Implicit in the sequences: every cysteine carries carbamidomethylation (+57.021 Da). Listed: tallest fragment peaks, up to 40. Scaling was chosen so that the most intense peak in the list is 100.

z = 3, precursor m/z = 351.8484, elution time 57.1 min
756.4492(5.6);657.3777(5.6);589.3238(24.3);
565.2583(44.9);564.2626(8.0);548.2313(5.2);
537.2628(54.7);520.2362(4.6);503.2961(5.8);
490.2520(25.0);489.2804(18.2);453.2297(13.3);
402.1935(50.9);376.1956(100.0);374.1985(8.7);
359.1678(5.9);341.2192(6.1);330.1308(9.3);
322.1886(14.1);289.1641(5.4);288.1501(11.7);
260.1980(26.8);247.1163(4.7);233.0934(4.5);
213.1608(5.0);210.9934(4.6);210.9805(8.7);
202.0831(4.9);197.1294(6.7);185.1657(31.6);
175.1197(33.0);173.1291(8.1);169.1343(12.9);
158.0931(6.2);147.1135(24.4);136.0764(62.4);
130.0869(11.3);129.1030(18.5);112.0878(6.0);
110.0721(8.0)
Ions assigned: 175.12 [y1+ +R]; 289.16 [y2+ +N]; 376.20 [y3+ +S]; 489.28 [y4+ +L]; 288.15 [b2+ +RM]; 402.19 [b3+ +N]; 565.26 [b4+ +Y]; 158.09 [y1-NH3+]; 359.17 [y3-NH3+]; 548.23 [b4-NH3+]; 374.20 [a3+]; 537.26 [a4+]; 202.08 [internal SN]; 112.09 [Imm-R-NH3]; 136.08 [Imm-Y]
Putative peptide: RMNYLSNR (0.99)
PTMs: none | Molecular formula: C43H72N16O13S | Calculated monoisotopic mass: 1052.5185 Da | Matched intensity: 58% | Source protein: Small ribosomal subunit protein mS33 (mRpS33, Q9VEV5) | Protein's organism: Drosophila melanogaster | Precursor neutral mass: 1052.523 Da | Order not fixed by the main ion series: R1-M2

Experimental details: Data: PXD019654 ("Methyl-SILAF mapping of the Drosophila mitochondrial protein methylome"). Source species: Drosophila melanogaster. The peptides come from proteins digested with trypsin. Fragmentation used: HCD.